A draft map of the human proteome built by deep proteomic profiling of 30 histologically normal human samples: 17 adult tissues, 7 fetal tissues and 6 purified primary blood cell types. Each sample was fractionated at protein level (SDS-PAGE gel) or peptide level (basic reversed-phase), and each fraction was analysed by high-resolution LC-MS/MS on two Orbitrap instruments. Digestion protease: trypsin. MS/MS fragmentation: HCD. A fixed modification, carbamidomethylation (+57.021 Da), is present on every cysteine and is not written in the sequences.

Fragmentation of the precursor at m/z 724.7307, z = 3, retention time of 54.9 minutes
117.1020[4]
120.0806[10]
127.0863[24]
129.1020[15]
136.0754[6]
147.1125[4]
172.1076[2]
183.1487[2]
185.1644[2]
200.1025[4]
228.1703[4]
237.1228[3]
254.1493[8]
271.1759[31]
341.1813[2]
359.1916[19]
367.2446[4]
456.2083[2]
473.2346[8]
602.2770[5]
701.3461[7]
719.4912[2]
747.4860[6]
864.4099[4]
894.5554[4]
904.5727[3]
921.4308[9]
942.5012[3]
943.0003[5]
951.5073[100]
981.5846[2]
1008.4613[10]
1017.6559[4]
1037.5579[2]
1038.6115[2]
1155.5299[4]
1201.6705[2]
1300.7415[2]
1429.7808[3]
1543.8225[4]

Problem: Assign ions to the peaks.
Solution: 147.1125: y(1) +K, 359.1916: y(3) +PD, 473.2346: y(4) +N, 237.1228: y(4)(2+), 602.2770: y(5) +E, 701.3461: y(6) +V, 864.4099: y(7) +Y, 921.4308: y(8) +G, 1008.4613: y(9) +S, 1155.5299: y(10) +F, 951.5073: y(17)(2+), 271.1759: b(2) +(carb)-VK, 904.5727: b(8), 1017.6559: b(9) +I, 129.1020: y(1)-H2O, 341.1813: y(3)-H2O, 456.2083: y(4)-NH3, 942.5012: y(17)-H2O(2+), 943.0003: y(17)-NH3(2+), 254.1493: b(2)-NH3, 127.0863: b(2)-H2O(2+), 367.2446: int(PIR), 120.0806: imm(F), 136.0754: imm(Y)

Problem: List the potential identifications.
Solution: (carb)-VKPIRPIGIFSGYVENPDK
Estimated probability: 0.98

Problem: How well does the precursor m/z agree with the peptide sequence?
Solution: Expected m/z 724.7319; deviation -1.7 ppm.

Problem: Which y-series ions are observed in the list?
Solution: y1, y3, y4, y5, y6, y7, y8, y9, y10 and y17.

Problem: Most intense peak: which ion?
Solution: The peak at m/z 951.5073 belongs to y(17)(2+), i.e. the last 17 residues (PIRPIGIFSGYVENPDK), charge 2+.

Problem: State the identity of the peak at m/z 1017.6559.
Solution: At m/z 1017.6559 the ion is b(9), which denotes the first 9 residues (VKPIRPIGI), charge 1+.